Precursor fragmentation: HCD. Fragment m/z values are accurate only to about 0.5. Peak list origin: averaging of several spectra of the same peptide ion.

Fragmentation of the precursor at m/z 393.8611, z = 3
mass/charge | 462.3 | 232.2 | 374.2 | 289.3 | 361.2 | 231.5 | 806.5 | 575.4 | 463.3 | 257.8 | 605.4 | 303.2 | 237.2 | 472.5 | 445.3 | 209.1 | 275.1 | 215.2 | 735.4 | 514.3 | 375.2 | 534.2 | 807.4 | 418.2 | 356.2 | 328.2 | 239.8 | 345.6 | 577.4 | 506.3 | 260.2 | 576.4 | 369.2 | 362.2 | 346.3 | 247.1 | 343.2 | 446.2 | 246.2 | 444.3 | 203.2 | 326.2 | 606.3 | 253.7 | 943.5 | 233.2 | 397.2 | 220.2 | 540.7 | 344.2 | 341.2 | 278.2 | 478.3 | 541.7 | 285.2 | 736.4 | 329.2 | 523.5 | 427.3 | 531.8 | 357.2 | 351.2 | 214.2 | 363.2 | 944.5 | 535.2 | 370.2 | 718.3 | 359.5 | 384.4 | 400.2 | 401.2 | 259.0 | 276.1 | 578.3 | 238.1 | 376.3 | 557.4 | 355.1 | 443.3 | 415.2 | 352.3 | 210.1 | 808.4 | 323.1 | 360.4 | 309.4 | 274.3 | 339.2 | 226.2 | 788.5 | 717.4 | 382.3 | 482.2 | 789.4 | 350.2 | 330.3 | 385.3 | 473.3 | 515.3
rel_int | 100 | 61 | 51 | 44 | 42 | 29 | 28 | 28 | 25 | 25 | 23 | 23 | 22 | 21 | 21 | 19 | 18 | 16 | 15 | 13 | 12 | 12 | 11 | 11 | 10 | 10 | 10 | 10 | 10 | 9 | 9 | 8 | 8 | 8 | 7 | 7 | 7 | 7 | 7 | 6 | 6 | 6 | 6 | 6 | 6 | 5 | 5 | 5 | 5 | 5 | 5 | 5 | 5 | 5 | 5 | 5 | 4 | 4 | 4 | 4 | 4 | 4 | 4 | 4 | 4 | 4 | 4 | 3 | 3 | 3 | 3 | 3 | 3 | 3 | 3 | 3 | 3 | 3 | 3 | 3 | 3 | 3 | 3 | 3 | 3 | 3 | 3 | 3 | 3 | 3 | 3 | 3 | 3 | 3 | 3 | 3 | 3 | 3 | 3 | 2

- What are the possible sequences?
  VHHAC(+57.02)ITEGR
Assignment confidence: firm
Not ruled out: none found

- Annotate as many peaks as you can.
  232.2 y2, 361.2 y3, 462.3 y4, 575.4 y5, 735.4 y6, 806.5 y7, 943.5 y8, 472.5 y8 2+, 237.2 b2, 374.2 b3, 445.3 b4, 605.4 b5, 303.2 b5 2+, 718.3 b6, 215.2 y2-NH3, 343.2 y3-H2O, 444.3 y4-H2O, 356.2 b3-H2O, 427.3 b4-H2O, 209.1 a2, 346.3 a3, 362.2 y3 isotope, 375.2 b3 isotope, 446.2 b4 isotope, 463.3 y4 isotope, 576.4 y5 isotope, 606.3 b5 isotope, 736.4 y6 isotope, 807.4 y7 isotope, 944.5 y8 isotope

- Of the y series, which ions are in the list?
  y2, y3, y4, y5, y6, y7 and y8.